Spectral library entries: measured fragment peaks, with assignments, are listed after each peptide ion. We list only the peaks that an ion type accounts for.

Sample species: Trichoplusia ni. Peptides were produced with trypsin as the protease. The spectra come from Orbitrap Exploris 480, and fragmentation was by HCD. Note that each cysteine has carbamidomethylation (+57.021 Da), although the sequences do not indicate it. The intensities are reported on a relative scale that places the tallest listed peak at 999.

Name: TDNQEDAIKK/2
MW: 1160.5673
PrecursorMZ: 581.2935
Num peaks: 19
129.102 999 y_1-H2O
130.086 357 y_1-NH3
147.113 605 y_1
189.087 213 a_2
217.082 375 b_2
275.208 266 y_2
313.114 171 b_3-H2O
331.126 154 b_3
388.293 108 y_3
407.715 120 y_7-NH3++
459.329 197 y_4
464.740 119 y_8-NH3++
572.773 133 precursor-NH3++
574.358 209 y_5
703.399 490 y_6
774.290 123 b_7
814.432 213 y_7-NH3
831.456 356 y_7
945.500 396 y_8
ID confidence: 99%

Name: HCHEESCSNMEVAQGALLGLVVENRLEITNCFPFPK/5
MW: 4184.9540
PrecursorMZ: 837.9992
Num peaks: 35
120.081 112 immonium F
129.102 74 y_1-H2O
133.043 54 immonium C(cam)
147.113 55 y_1
186.087 57 internal QG
200.103 63 internal AQ
242.149 91 internal GAL
244.165 358 y_2
257.124 126 internal AQG
488.286 205 y_4
524.527 53 b_13+++
571.193 233 b_9++
586.221 260 b_15+++
636.718 90 b_10++
701.234 619 b_11++
750.769 370 b_12++
786.287 293 b_13++
850.316 171 b_14++
870.319 69 b_15-NH3++
878.827 472 b_15++
882.942 140 y_14++
905.835 103 b_16-NH3++
909.428 84 y_7
914.344 533 b_16++
932.474 431 y_15++
970.888 181 b_17++
982.009 395 y_16++
1038.547 159 y_17++
1055.936 153 b_19++
1067.062 999 y_18++
1123.602 295 y_19++
1141.384 54 b_9
1180.145 106 y_20++
1500.533 61 b_12
1501.529 62 b_12 iso1
ID confidence: 99%

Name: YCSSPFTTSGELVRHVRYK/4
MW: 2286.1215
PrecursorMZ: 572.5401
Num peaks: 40
120.081 723 immonium F
129.102 69 y_1-H2O
130.086 50 y_1-NH3
133.043 68 immonium C(cam)
136.076 760 immonium Y
147.077 46 y_2-NH3++
147.113 52 y_1
157.097 52 internal SP-CO
185.092 62 internal SP
217.134 97 internal PF-CO
245.128 64 internal PF
248.070 51 internal CS
296.106 68 a_2
324.101 196 b_2
346.176 44 internal PFT
480.155 201 b_4-H2O
498.165 185 b_4
535.833 112 y_8++
577.208 77 b_5-H2O
595.218 152 b_5
620.348 72 y_10-NH3++
628.865 447 y_10++
663.376 58 y_11-H2O++
663.870 134 y_11-NH3++
672.381 959 y_11++
702.402 67 y_5
713.902 60 y_12-H2O++
714.395 148 y_12-NH3++
722.904 999 y_12++
724.278 57 b_6-H2O
742.287 94 b_6
764.425 65 y_13-H2O++
764.918 86 y_13-NH3++
773.428 844 y_13++
825.325 53 b_7-H2O
837.959 97 y_14-H2O++
846.964 148 y_14++
886.484 94 y_15-H2O++
886.986 126 y_15-H2O++ iso1
895.485 83 y_15++
ID confidence: 99%

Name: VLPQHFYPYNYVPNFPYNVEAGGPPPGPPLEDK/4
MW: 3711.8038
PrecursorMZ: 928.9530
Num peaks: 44
120.081 107 immonium F
127.087 113 internal GP-CO
136.076 860 immonium Y
147.113 140 y_1
155.081 111 internal GP
185.164 346 a_2
212.103 516 internal PN
213.160 228 b_2
261.123 112 internal YP
262.139 111 y_2
359.171 387 internal PNF
375.166 448 internal PYN
426.725 142 y_8++
474.234 120 internal NYVP
475.253 452 y_9++
523.779 796 y_10++
538.228 117 internal YPYN
601.319 98 y_5
603.276 141 internal PYNVE
619.286 130 internal PNFPY
630.315 267 b_10++
673.308 260 internal PQHFY
698.372 454 y_6
711.846 243 b_11++
712.347 279 b_11++ iso1
722.400 184 b_6
733.331 239 internal PNFPYN
755.397 175 y_7
852.445 739 y_8
885.463 619 b_7
917.452 96 y_18++
931.482 91 y_9-H2O
949.498 999 y_9
1046.550 824 y_10
1096.535 224 y_21++
1103.575 226 y_11
1145.580 152 b_9
1160.594 489 y_12
1231.631 360 y_13
1259.621 370 b_10
1360.671 287 y_14
1422.680 314 b_11
1521.750 434 b_12
1833.902 130 y_18
ID confidence: 90%